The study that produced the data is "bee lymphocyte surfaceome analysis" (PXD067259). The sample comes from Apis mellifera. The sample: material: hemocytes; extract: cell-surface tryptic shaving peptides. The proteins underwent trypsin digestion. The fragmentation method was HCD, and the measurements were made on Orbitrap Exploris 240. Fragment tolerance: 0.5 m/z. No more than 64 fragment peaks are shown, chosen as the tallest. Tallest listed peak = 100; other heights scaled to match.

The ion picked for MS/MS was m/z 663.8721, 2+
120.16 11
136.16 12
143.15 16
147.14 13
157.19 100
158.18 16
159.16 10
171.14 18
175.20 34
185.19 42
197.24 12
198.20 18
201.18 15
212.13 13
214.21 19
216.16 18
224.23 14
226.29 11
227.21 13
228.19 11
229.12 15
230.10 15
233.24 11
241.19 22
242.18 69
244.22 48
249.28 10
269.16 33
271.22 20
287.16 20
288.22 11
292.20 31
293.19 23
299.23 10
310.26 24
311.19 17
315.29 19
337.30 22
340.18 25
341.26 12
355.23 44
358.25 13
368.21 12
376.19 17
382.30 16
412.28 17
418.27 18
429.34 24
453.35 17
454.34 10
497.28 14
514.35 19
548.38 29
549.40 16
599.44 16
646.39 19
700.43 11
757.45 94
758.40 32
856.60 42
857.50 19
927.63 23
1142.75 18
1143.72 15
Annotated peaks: 147.14 y1, 244.22 y2, 315.29 y3, 429.34 y4, 599.44 y6, 700.43 y7, 757.45 y8, 856.60 y9, 927.63 y10, 1142.75 y13, 185.19 b2, 242.18 b3, 299.23 b4, 226.29 y2-H2O, 227.21 y2-NH3, 412.28 y4-NH3, 224.23 b3-H2O, 382.30 b5-H2O, 453.35 b6-H2O, 157.19 a2, 214.21 a3, 271.22 a4, 758.40 y8 isotope, 857.50 y9 isotope, 1143.72 y13 isotope
Best candidate: ALGGTAVGTGLNAPK 0.99
Modified residues: none; Elemental formula: C57H99N17O19; Mass error: -0.5 ppm; Organism: Apis mellifera; Order taken from the database: A1-L2, G10-L11